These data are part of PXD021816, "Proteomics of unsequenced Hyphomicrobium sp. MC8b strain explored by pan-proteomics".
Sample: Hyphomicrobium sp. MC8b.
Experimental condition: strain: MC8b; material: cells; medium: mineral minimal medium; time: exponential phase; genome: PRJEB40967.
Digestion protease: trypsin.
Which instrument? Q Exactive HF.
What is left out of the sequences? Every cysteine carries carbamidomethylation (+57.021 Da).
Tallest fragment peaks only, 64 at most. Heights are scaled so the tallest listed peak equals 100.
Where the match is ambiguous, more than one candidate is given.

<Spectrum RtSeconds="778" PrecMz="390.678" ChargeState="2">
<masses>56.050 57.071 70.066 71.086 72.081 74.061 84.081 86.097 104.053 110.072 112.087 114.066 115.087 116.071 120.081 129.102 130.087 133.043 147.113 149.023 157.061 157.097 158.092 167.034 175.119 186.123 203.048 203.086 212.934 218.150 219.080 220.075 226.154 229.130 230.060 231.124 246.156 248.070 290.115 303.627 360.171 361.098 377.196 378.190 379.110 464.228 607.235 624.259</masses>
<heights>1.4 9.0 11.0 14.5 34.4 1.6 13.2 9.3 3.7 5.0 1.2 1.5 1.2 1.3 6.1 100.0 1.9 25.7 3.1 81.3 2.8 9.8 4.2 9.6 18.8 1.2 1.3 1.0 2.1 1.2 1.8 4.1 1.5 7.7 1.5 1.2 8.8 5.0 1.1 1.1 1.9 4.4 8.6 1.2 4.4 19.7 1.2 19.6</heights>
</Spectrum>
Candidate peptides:
- GVCSMAR (99%)
Elemental formula: C29H53N11O10S2 | Order not fixed by the main ion series: G1-V2
Peak labels:
y1 +R: 175.12
y2 +A: 246.16
y3 +M: 377.20
y4 +S: 464.23
y5 +C: 624.26
b2 +GV: 157.10
y1-NH3: 158.09
y2-NH3: 229.13
y3-NH3: 360.17
y5-NH3: 607.24
y5-H2O 2+: 303.63
a2: 129.10
internal MA: 203.09
internal SM: 219.08
internal CS-CO: 220.08
internal CS-H2O: 230.06
internal CS: 248.07
internal SMA: 290.12
internal CSM-H2O: 361.10
internal CSM: 379.11
imm(V): 72.08
imm(M): 104.05
imm(R-NH3): 112.09
imm(C(cam)): 133.04